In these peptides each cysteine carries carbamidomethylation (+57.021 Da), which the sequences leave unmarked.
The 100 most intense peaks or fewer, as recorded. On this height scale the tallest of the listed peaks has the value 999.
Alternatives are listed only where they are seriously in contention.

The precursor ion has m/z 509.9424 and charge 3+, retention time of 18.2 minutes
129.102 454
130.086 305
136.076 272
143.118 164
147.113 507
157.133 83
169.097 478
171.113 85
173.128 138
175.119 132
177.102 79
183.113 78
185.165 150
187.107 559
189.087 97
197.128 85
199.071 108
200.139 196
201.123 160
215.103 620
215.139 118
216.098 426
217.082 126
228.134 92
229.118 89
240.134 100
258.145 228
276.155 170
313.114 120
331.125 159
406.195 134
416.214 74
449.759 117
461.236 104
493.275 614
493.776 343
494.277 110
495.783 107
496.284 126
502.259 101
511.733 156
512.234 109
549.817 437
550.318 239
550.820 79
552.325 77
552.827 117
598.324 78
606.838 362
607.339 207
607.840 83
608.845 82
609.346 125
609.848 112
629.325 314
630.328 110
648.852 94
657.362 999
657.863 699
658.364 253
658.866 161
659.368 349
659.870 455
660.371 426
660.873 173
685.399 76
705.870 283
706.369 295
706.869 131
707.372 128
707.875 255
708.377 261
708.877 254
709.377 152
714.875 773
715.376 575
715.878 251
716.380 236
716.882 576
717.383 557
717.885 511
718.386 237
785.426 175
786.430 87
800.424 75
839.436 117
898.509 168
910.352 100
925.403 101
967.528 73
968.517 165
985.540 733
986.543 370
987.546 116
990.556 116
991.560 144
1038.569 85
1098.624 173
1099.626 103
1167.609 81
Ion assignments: {"129.102": "y1-H2O", "130.086": "y1-NH3", "147.113": "y1", "169.097": "int. PA", "173.128": "int. IS-CO", "183.113": "int. IS-H2O", "187.107": "a2", "189.087": "int. DT-CO", "199.071": "int. DT-H2O", "200.139": "int. NI-CO", "201.123": "int. IS", "215.103": "b2", "216.098": "int. TN", "217.082": "int. DT", "228.134": "int. NI", "258.145": "y2-H2O", "276.155": "y2", "313.114": "int. DTN-H2O", "331.125": "int. DTN", "416.214": "int. TNIS", "449.759": "y8(2+)", "461.236": "y4", "493.275": "y9(2+)", "493.776": "y9(2+) 13C", "494.277": "y9(2+) 13C2", "549.817": "y10(2+)", "550.318": "y10(2+) 13C", "550.820": "y10(2+) 13C2", "598.324": "y11-NH3(2+)", "606.838": "y11(2+)", "607.339": "y11(2+) 13C", "607.840": "y11(2+) 13C2", "629.325": "y6", "630.328": "y6 13C", "648.852": "y12-NH3(2+)", "657.362": "y12(2+)", "657.863": "y12(2+) 13C", "658.364": "y12(2+) 13C2", "658.866": "y12(2+) 13C3", "705.870": "y13-H2O(2+)", "706.369": "y13-H2O(2+) 13C", "706.869": "y13-H2O(2+) 13C2", "707.372": "y13-H2O(2+) 13C3", "714.875": "y13(2+)", "715.376": "y13(2+) 13C", "715.878": "y13(2+) 13C2", "716.380": "y13(2+) 13C3", "785.426": "y7", "786.430": "y7 13C", "898.509": "y8", "967.528": "y9-H2O", "968.517": "y9-NH3", "985.540": "y9", "986.543": "y9 13C", "987.546": "y9 13C2", "1098.624": "y10", "1099.626": "y10 13C"}
First choice: VDTNISIRPAGQEK
Confidence in the match: 99%
Modified residues: none
Monoisotopic mass: 1526.8053 Da
Mass error: +0.1 ppm
Bonds covered: 11 of 13

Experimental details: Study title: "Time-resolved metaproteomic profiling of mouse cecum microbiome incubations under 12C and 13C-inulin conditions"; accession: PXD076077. Peptides were generated by digestion with trypsin. Spectra were recorded on Orbitrap Fusion using HCD fragmentation.